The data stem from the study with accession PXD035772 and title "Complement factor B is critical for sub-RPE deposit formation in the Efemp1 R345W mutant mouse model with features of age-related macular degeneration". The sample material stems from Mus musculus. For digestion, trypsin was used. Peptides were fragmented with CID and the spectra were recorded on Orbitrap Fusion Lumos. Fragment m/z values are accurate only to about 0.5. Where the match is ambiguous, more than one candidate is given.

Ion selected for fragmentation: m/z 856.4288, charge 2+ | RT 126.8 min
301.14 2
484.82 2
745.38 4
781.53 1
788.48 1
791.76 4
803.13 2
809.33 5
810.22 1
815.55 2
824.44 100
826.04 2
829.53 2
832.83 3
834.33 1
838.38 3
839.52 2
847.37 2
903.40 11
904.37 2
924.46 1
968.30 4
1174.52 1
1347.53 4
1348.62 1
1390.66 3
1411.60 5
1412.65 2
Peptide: [+229.1629]-APSW[+3.9949]IDTGLSEM[+15.9949]R, good, 85%
Molecular formula: C70[13C]4H119N18[15N]O25S
Theoretical neutral mass: 1710.8450 Da
Precursor error: -1.1 ppm
Matched intensity: 18%
Bond coverage: 3 of 12
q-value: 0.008
From protein: Alpha-crystallin B chain (Cryab, P23927)
Residues: 57-69
Organism: Mus musculus
Order taken from the database: P2-D6, T7-E11, M12-R13
Marked peaks:
809.33	y7
1411.60	y12
301.14	b1
903.40	b6
1390.66	b11
810.22	y7 M+1
904.37	b6 M+1
1412.65	y12 M+1